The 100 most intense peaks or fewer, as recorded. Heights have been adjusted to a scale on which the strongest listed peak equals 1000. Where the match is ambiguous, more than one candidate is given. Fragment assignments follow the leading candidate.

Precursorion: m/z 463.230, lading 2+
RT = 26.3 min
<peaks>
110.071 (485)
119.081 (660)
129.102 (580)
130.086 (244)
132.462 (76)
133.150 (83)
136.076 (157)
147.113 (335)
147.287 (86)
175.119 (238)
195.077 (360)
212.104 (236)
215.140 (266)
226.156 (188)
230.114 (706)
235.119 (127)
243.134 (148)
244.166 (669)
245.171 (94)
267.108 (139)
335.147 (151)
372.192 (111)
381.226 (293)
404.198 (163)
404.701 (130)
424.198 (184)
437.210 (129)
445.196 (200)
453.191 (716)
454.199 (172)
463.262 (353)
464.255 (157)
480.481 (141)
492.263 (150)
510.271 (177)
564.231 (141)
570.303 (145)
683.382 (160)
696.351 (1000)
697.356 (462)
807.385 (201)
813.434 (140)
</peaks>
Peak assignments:
mz,ion
147.113,y_1
244.166,y_2
381.226,y_3
510.271,y_4
696.351,y_5
230.114,b_2
129.102,y_1-H2O
130.086,y_1-NH3
226.156,y_2-H2O
492.263,y_4-H2O
807.385,y_6-NH3
404.198,y_6-NH3(2+)
212.104,b_2-H2O
235.119,internal-HP
267.108,internal-EH
453.191,internal-WEH
110.071,imm H
245.171,y_2 isotope
404.701,y_6-NH3(2+) isotope
454.199,internal-WEH isotope
697.356,y_5 isotope
Peptide candidates:
1) TQWEHPK - secure, 99%
Chemical formula: C42H60N12O12
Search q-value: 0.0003
Protein match: WW domain-containing oxidoreductase (WWOX, Q9NZC7)
Order not shown by the fragments: T1-Q2

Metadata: Sample origin: Homo sapiens. Conditions of this sample: material: immortalized podocytes, streptavidin pulldown; treatment: BioID bait Rac1; genotype: nucleotide-free mutant. Protein cleavage by trypsin. Mass spectrometer used: Orbitrap Fusion.